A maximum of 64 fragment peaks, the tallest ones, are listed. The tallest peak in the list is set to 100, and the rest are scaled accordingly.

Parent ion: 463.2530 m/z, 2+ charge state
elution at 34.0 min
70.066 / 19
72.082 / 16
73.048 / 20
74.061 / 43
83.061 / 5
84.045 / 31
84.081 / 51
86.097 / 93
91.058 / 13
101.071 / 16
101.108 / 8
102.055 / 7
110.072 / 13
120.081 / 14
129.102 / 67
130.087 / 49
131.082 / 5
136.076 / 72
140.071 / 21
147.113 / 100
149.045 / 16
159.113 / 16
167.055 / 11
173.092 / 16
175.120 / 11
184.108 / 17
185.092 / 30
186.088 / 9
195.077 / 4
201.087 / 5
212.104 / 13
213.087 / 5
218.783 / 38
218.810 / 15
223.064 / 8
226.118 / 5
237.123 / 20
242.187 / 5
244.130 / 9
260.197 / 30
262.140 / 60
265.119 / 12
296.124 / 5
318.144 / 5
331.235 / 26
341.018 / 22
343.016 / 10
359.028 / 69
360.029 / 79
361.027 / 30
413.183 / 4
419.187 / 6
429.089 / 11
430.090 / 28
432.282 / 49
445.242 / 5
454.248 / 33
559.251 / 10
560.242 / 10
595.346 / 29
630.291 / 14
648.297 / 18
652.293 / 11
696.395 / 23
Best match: QTTYTALK (very strong, 99%)
Formula: C41H68N10O14
Calculated monoisotopic mass: 924.4916 Da
Matched intensity: 50%
Backbone bonds with an ion: 6 of 7
Order not shown by the fragments: Q1-T2
Fragment annotation:
ion	m/z
imm(T)	74.06
imm(Q-17)	84.05
imm(K-17)	84.08
imm(L/I)	86.10
a(1)	101.07
imm(K)	101.11
y(1)-18	129.10
y(1)-17	130.09
imm(Y)	136.08
y(1)	147.11
b(2)-18	212.10
b(2)-17	213.09
y(2)-18	242.19
y(2)	260.20
y(3)	331.24
y(4)	432.28
parent-18(2+)	454.25
y(5)	595.35
b(6)-18	648.30
y(6)	696.40

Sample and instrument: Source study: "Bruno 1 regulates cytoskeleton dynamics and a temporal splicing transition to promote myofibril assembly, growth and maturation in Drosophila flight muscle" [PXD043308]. Biological source: Drosophila melanogaster. Recorded for this sample: material: flight muscle. Peptides were produced with trypsin as the protease. Instrument = Q Exactive HF; fragmentation = HCD.